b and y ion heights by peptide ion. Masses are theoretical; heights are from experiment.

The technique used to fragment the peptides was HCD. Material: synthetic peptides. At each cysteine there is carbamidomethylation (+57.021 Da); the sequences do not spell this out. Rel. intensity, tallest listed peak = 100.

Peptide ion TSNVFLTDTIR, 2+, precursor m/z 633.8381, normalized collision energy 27
mass_to_charge 175.119 | int 2 | label y1
mass_to_charge 189.087 | int 7 | label b2
mass_to_charge 303.130 | int 27 | label b3
mass_to_charge 389.251 | int 5 | label y3
mass_to_charge 402.198 | int 20 | label b4
mass_to_charge 504.278 | int 8 | label y4
mass_to_charge 549.267 | int 5 | label b5
mass_to_charge 605.325 | int 31 | label y5
mass_to_charge 662.351 | int 2 | label b6
mass_to_charge 718.409 | int 42 | label y6
mass_to_charge 865.478 | int 100 | label y7
mass_to_charge 964.546 | int 14 | label y8
mass_to_charge 1078.589 | int 10 | label y9

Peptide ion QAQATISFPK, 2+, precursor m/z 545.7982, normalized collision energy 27
mass_to_charge 147.113 | int 89 | label y1
mass_to_charge 200.103 | int 38 | label b2
mass_to_charge 244.166 | int 95 | label y2
mass_to_charge 328.162 | int 19 | label b3
mass_to_charge 391.234 | int 27 | label y3
mass_to_charge 446.250 | int 8 | label y8++
mass_to_charge 478.266 | int 84 | label y4
mass_to_charge 591.350 | int 76 | label y5
mass_to_charge 692.398 | int 100 | label y6
mass_to_charge 763.435 | int 100 | label y7
mass_to_charge 891.493 | int 70 | label y8
mass_to_charge 962.531 | int 27 | label y9

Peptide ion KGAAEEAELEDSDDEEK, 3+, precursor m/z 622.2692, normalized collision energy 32
mass_to_charge 147.113 | int 6 | label y1
mass_to_charge 276.155 | int 8 | label y2
mass_to_charge 293.645 | int 2 | label b6++
mass_to_charge 328.198 | int 4 | label b4
mass_to_charge 329.164 | int 1 | label b7++
mass_to_charge 393.685 | int 4 | label b8++
mass_to_charge 405.198 | int 7 | label y3
mass_to_charge 457.241 | int 9 | label b5
mass_to_charge 520.225 | int 13 | label y4
mass_to_charge 540.222 | int 1 | label y9++
mass_to_charge 586.283 | int 23 | label b6
mass_to_charge 635.252 | int 13 | label y5
mass_to_charge 657.320 | int 33 | label b7
mass_to_charge 722.284 | int 33 | label y6
mass_to_charge 786.363 | int 100 | label b8
mass_to_charge 837.311 | int 68 | label y7
mass_to_charge 899.447 | int 31 | label b9
mass_to_charge 966.353 | int 45 | label y8
mass_to_charge 1028.490 | int 3 | label b10
mass_to_charge 1079.438 | int 14 | label y9

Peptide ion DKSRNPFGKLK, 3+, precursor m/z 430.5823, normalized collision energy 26
mass_to_charge 147.113 | int 26 | label y1
mass_to_charge 244.129 | int 8 | label b2
mass_to_charge 260.197 | int 10 | label y2
mass_to_charge 301.156 | int 10 | label b5++
mass_to_charge 345.221 | int 18 | label y6++
mass_to_charge 349.683 | int 7 | label b6++
mass_to_charge 423.217 | int 10 | label b7++
mass_to_charge 445.313 | int 25 | label y4
mass_to_charge 480.293 | int 3 | label y8++
mass_to_charge 515.775 | int 13 | label b9++
mass_to_charge 523.809 | int 100 | label y9++
mass_to_charge 572.317 | int 15 | label b10++
mass_to_charge 587.856 | int 3 | label y10++
mass_to_charge 592.382 | int 7 | label y5
mass_to_charge 601.305 | int 11 | label b5
mass_to_charge 845.426 | int 2 | label b7

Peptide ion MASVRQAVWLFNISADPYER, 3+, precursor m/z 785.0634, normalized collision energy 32
mass_to_charge 175.119 | int 8 | label y1
mass_to_charge 203.085 | int 2 | label b2
mass_to_charge 304.162 | int 1 | label y2
mass_to_charge 372.695 | int 2 | label b7++
mass_to_charge 422.229 | int 2 | label b8++
mass_to_charge 467.225 | int 1 | label y3
mass_to_charge 515.269 | int 21 | label b9++
mass_to_charge 545.286 | int 3 | label b5
mass_to_charge 564.278 | int 100 | label y4
mass_to_charge 571.811 | int 12 | label b10++
mass_to_charge 645.345 | int 3 | label b11++
mass_to_charge 673.345 | int 3 | label b6
mass_to_charge 679.305 | int 10 | label y5
mass_to_charge 702.366 | int 3 | label b12++
mass_to_charge 744.382 | int 8 | label b7
mass_to_charge 750.342 | int 14 | label y6
mass_to_charge 758.908 | int 5 | label b13++
mass_to_charge 837.374 | int 68 | label y7
mass_to_charge 843.451 | int 38 | label b8
mass_to_charge 950.458 | int 16 | label y8
mass_to_charge 983.003 | int 1 | label y16++
mass_to_charge 1029.530 | int 35 | label b9
mass_to_charge 1064.501 | int 20 | label y9
mass_to_charge 1142.614 | int 23 | label b10
mass_to_charge 1211.569 | int 14 | label y10
mass_to_charge 1289.682 | int 6 | label b11
mass_to_charge 1324.653 | int 2 | label y11
mass_to_charge 1403.725 | int 6 | label b12

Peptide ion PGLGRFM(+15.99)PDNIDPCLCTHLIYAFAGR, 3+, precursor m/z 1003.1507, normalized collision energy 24
mass_to_charge 175.119 | int 2 | label y1
mass_to_charge 232.140 | int 2 | label y2
mass_to_charge 303.178 | int 2 | label y3
mass_to_charge 450.246 | int 3 | label y4
mass_to_charge 521.283 | int 4 | label y5
mass_to_charge 524.290 | int 2 | label y9++
mass_to_charge 574.814 | int 2 | label y10++
mass_to_charge 654.830 | int 4 | label y11++
mass_to_charge 665.316 | int 11 | label b12++
mass_to_charge 684.346 | int 10 | label y6
mass_to_charge 711.372 | int 4 | label y12++
mass_to_charge 775.392 | int 3 | label b7
mass_to_charge 793.858 | int 2 | label b14++
mass_to_charge 797.430 | int 10 | label y7
mass_to_charge 839.913 | int 100 | label y14++
mass_to_charge 850.400 | int 4 | label b15++
mass_to_charge 897.427 | int 4 | label y15++
mass_to_charge 910.515 | int 10 | label y8
mass_to_charge 987.472 | int 6 | label b9
mass_to_charge 1010.990 | int 5 | label y17++
mass_to_charge 1047.573 | int 6 | label y9
mass_to_charge 1049.469 | int 6 | label b18++
mass_to_charge 1068.504 | int 2 | label y18++
mass_to_charge 1106.011 | int 6 | label b19++
mass_to_charge 1162.553 | int 8 | label b20++
mass_to_charge 1214.599 | int 3 | label b11
mass_to_charge 1279.603 | int 3 | label b22++
mass_to_charge 1308.652 | int 6 | label y11
mass_to_charge 1329.626 | int 33 | label b12
mass_to_charge 1353.137 | int 2 | label b23++
mass_to_charge 1388.656 | int 2 | label b24++
mass_to_charge 1421.736 | int 2 | label y12
mass_to_charge 1678.819 | int 3 | label y14

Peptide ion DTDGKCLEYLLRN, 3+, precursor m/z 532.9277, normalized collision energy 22
mass_to_charge 133.061 | int 29 | label y1
mass_to_charge 217.082 | int 46 | label b2
mass_to_charge 258.169 | int 9 | label y4++
mass_to_charge 289.162 | int 14 | label y2
mass_to_charge 332.109 | int 4 | label b3
mass_to_charge 339.700 | int 18 | label y5++
mass_to_charge 395.674 | int 5 | label b7++
mass_to_charge 402.246 | int 70 | label y3
mass_to_charge 460.195 | int 32 | label b8++
mass_to_charge 515.330 | int 52 | label y4
mass_to_charge 541.727 | int 21 | label b9++
mass_to_charge 598.269 | int 9 | label b10++
mass_to_charge 633.337 | int 20 | label y10++
mass_to_charge 677.256 | int 8 | label b6
mass_to_charge 678.393 | int 66 | label y5
mass_to_charge 690.851 | int 100 | label y11++
mass_to_charge 732.861 | int 15 | label b12++
mass_to_charge 741.375 | int 6 | label y12++
mass_to_charge 790.340 | int 12 | label b7
mass_to_charge 807.436 | int 12 | label y6
mass_to_charge 919.383 | int 33 | label b8
mass_to_charge 1082.446 | int 13 | label b9

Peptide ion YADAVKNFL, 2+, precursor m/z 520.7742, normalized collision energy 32
mass_to_charge 132.102 | int 23 | label y1
mass_to_charge 235.108 | int 74 | label b2
mass_to_charge 279.170 | int 11 | label y2
mass_to_charge 350.135 | int 47 | label b3
mass_to_charge 393.213 | int 6 | label y3
mass_to_charge 421.172 | int 14 | label b4
mass_to_charge 521.308 | int 100 | label y4
mass_to_charge 620.377 | int 25 | label y5
mass_to_charge 648.335 | int 7 | label b6
mass_to_charge 691.414 | int 17 | label y6
mass_to_charge 762.378 | int 20 | label b7
mass_to_charge 806.441 | int 52 | label y7
mass_to_charge 877.478 | int 29 | label y8
mass_to_charge 909.446 | int 10 | label b8

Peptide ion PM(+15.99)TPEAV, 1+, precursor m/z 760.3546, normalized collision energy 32
mass_to_charge 118.086 | int 3 | label y1
mass_to_charge 189.123 | int 3 | label y2
mass_to_charge 245.095 | int 93 | label b2
mass_to_charge 346.143 | int 99 | label b3
mass_to_charge 415.219 | int 100 | label y4
mass_to_charge 443.196 | int 2 | label b4
mass_to_charge 516.266 | int 41 | label y5
mass_to_charge 572.238 | int 13 | label b5
mass_to_charge 643.276 | int 13 | label b6
mass_to_charge 663.302 | int 1 | label y6

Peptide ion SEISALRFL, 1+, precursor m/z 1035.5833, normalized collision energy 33
mass_to_charge 217.082 | int 32 | label b2
mass_to_charge 279.170 | int 16 | label y2
mass_to_charge 330.166 | int 18 | label b3
mass_to_charge 417.198 | int 24 | label b4
mass_to_charge 435.271 | int 14 | label y3
mass_to_charge 488.235 | int 39 | label b5
mass_to_charge 601.319 | int 14 | label b6
mass_to_charge 706.425 | int 18 | label y6
mass_to_charge 757.420 | int 83 | label b7
mass_to_charge 819.509 | int 100 | label y7
mass_to_charge 904.489 | int 19 | label b8

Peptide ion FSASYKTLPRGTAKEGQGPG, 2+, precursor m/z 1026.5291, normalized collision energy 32
mass_to_charge 173.092 | int 27 | label y2
mass_to_charge 230.114 | int 23 | label y3
mass_to_charge 235.108 | int 15 | label b2
mass_to_charge 556.240 | int 11 | label b5
mass_to_charge 743.368 | int 15 | label y8
mass_to_charge 748.913 | int 18 | label y15++
mass_to_charge 785.383 | int 27 | label b7
mass_to_charge 830.444 | int 23 | label y16++
mass_to_charge 873.960 | int 21 | label y17++
mass_to_charge 898.467 | int 33 | label b8
mass_to_charge 901.437 | int 17 | label y10
mass_to_charge 909.479 | int 20 | label y18++
mass_to_charge 911.976 | int 65 | label b17++
mass_to_charge 940.487 | int 57 | label b18++
mass_to_charge 952.995 | int 26 | label y19++
mass_to_charge 1154.591 | int 100 | label y12
mass_to_charge 1267.675 | int 31 | label y13
mass_to_charge 1368.723 | int 49 | label y14
mass_to_charge 1496.818 | int 28 | label y15
mass_to_charge 1508.822 | int 18 | label b14